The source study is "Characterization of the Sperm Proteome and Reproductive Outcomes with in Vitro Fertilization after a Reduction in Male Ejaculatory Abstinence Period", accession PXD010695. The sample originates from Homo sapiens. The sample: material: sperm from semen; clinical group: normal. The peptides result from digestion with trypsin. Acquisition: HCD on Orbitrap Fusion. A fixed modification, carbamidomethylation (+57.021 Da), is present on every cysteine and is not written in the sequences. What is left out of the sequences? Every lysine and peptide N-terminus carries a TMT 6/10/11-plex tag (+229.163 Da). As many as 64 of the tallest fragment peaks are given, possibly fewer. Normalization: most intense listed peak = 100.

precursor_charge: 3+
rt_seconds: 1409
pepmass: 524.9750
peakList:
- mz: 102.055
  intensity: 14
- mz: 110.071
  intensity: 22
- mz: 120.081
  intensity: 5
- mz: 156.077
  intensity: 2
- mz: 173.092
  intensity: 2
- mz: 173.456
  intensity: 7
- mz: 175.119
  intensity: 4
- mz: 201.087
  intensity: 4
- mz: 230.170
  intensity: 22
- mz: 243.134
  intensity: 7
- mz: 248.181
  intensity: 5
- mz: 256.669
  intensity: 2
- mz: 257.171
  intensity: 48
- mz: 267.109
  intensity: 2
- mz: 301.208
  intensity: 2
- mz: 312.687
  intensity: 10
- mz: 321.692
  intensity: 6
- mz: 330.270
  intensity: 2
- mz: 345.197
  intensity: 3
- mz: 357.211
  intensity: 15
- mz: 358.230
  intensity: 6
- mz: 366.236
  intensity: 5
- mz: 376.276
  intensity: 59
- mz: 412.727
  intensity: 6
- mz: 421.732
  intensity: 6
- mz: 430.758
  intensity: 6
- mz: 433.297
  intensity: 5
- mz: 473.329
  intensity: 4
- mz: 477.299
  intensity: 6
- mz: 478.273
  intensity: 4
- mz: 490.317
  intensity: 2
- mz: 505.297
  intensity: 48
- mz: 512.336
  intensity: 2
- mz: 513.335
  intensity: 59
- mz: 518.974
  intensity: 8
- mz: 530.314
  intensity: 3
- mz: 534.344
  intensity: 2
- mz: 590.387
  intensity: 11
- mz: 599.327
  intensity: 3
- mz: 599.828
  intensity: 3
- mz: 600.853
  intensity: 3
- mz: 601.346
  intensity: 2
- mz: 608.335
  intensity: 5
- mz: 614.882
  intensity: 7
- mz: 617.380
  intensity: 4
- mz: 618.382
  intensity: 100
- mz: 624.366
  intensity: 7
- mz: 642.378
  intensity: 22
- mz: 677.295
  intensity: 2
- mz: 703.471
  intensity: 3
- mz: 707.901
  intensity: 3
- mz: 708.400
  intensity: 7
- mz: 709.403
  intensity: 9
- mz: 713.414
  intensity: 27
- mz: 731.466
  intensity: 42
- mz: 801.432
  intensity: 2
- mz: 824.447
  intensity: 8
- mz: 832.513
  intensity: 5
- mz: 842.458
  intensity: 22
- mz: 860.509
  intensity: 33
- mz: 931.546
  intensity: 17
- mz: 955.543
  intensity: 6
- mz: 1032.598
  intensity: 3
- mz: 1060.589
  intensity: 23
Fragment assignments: [(102.06, "immonium E"), (110.07, "immonium H"), (120.08, "immonium F"), (173.09, "internal EA-CO"), (201.09, "internal EA"), (230.17, "tag ion"), (243.13, "internal IE"), (257.17, "y2^2"), (267.11, "internal EH"), (301.21, "b1"), (312.69, "y3-H2O^2"), (321.69, "y3^2"), (357.21, "y4^2"), (358.23, "b2"), (376.28, "y1"), (412.73, "y5-H2O^2"), (421.73, "y5^2"), (477.30, "a3"), (478.27, "y6^2"), (505.30, "b3"), (513.34, "y2"), (518.97, "p-H2O^3"), (590.39, "a4"), (599.33, "b9^2"), (599.83, "b9^2 M+1"), (618.38, "b4"), (624.37, "y3-H2O"), (642.38, "y3"), (703.47, "a5"), (713.41, "y4"), (731.47, "b5"), (824.45, "y5-H2O"), (832.51, "a6"), (842.46, "y5"), (860.51, "b6"), (931.55, "b7"), (955.54, "y6"), (1032.60, "a8"), (1060.59, "b8")]
Proposed peptide: AGFIIEAEHK, 99%
Formula: C67[13C]8H119N15[15N]2O19; Calculated mass: 1571.9077 Da; Bond coverage: 9 of 9; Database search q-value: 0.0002; Protein match: Thioredoxin domain-containing protein 3 (NME8, Q8N427); Residues: 180-189; Organism: Homo sapiens; Neutral mass: 1571.903 Da; Order not fixed by the main ion series: none